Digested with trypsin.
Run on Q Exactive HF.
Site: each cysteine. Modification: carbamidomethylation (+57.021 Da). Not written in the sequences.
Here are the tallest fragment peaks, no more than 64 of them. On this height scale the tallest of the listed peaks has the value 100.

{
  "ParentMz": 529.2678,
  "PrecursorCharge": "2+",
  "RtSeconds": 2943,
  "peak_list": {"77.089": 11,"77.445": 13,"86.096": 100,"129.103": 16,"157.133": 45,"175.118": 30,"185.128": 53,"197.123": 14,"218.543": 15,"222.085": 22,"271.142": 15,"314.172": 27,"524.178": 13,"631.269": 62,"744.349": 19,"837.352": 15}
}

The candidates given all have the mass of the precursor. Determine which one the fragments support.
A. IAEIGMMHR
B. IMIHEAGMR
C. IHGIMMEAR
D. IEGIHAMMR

A, which is IAEIGMMHR.

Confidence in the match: good
Peak labels:
mz,ion
86.096,L/I immonium
157.133,a2
175.118,y1
185.128,b2
314.172,b3
631.269,y5